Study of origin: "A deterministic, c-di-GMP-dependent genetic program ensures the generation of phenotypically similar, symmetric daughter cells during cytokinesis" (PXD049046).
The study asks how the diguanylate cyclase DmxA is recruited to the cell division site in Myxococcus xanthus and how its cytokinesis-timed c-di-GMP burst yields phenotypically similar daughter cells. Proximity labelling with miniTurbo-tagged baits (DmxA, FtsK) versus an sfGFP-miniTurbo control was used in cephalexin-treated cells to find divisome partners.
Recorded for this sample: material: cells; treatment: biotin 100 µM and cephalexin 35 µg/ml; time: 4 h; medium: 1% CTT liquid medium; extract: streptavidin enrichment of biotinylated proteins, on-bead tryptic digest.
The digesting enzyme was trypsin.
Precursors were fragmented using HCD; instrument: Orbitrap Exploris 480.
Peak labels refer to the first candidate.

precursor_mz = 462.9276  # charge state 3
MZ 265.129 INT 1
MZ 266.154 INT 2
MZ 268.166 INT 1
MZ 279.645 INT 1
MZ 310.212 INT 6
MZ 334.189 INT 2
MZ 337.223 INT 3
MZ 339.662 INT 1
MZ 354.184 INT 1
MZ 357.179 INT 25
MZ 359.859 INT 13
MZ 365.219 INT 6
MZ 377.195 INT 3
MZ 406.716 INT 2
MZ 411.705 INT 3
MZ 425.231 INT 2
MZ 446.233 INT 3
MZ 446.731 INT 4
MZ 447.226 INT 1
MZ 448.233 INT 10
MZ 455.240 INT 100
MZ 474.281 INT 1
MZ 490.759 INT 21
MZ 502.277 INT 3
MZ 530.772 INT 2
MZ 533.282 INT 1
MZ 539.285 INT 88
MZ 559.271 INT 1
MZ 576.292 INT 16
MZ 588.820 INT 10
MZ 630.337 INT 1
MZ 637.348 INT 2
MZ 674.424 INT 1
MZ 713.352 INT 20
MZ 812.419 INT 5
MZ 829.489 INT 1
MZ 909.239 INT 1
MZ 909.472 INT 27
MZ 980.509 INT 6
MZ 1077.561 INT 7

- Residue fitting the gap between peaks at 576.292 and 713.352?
  The spacing comes out at 137.060. That corresponds to histidine (H), residue mass 137.059.

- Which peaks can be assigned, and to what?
  y3 = 377.195, y4 = 448.233, y5 = 576.292, y6 = 713.352, y6(2+) = 357.179, y7 = 812.419, y7(2+) = 406.716, y8 = 909.472, y8(2+) = 455.240, y9 = 980.509, y9(2+) = 490.759, y10 = 1077.561, y10(2+) = 539.285, y10(3+) = 359.859, y11(2+) = 588.820, y12(2+) = 637.348, y12(3+) = 425.231, b3 = 310.212, b7 = 674.424, y5-17 = 559.271, y8-17(2+) = 446.731, y10-17(2+) = 530.772, internal-VPA = 268.166, internal-PVH = 334.189, internal-PVPA = 365.219, internal-PAPVH = 502.277, internal-PVHQA = 533.282, internal-PAPVHQ = 630.337

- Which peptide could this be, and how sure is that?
  1. LPVPAPVHQAAMR [99%]